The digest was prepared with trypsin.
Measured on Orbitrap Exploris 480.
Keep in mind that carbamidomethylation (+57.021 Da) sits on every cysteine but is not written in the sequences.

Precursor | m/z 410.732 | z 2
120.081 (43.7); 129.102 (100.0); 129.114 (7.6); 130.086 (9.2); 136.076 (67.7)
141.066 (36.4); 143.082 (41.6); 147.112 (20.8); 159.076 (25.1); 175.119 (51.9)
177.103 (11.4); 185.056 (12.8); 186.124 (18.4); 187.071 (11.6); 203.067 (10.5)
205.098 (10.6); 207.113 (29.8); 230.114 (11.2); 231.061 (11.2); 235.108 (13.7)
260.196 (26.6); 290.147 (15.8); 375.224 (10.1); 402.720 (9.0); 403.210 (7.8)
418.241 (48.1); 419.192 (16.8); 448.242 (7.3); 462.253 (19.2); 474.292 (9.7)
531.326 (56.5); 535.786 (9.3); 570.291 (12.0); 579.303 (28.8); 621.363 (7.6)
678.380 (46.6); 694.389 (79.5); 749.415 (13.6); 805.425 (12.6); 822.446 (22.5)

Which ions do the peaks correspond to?
147.112 y1 +K, 260.196 y2 +I, 375.224 y3 +D, 474.292 y4 +V, 621.363 y5 +F, 678.380 y6 +G, 749.415 y7 +A, 143.082 b2 +AA, 129.102 y1-H2O, 130.086 y1-NH3, 419.192 internal GFVD, 120.081 imm(F)

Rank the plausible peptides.
AAGFVDIK
Assignment confidence: confident

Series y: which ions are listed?
y1, y2, y3, y4, y5, y6 and y7.

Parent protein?
UPAR/Ly6 domain-containing protein (spaca4l, A0A8C4E5L2), residues 54 to 61.

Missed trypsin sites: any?
None present.